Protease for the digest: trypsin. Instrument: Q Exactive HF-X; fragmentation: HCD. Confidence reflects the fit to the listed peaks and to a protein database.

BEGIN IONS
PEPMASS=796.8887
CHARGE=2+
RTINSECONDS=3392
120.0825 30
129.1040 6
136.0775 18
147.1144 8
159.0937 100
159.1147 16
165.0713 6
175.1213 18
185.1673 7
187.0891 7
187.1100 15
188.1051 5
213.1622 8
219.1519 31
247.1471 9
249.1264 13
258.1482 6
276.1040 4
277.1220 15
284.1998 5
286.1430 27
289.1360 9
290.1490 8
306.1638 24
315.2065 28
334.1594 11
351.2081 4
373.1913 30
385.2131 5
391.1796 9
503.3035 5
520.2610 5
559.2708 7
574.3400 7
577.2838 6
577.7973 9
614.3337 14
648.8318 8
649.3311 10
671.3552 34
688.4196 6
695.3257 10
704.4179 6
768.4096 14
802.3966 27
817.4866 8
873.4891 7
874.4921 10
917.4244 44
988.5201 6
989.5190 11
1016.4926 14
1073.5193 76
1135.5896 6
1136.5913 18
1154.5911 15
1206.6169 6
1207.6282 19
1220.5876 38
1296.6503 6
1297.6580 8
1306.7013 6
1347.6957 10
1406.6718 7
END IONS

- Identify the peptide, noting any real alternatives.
  SVWFGVDMGPQVDR (99%)

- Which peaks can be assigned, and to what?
  Imm-F = 120.08; Imm-W = 159.09; a2+ = 159.11; y1+ = 175.12; b2+ = 187.11; y2+ = 290.15; WF-CO internal = 306.16; WF internal = 334.16; b3+ = 373.19; WFG internal = 391.18; b4+ = 520.26; b5-H2O+ = 559.27; b5+ = 577.28; y5+ = 614.33; y6+ = 671.36; y12-NH3++ = 695.33; y7+ = 802.40; y8+ = 917.42; y9+ = 1016.49; y10+ = 1073.52; y11+ = 1220.59; y12+ = 1406.67
Another precursor seems to contribute: DGIVAFDGEIASLQR, 2+, precursor 795.92. Ions: b3+ = 286.14; b4+ = 385.21; y4+ = 503.30; y5+ = 574.34; y8+ = 873.49; y9+ = 988.52; y10+ = 1135.59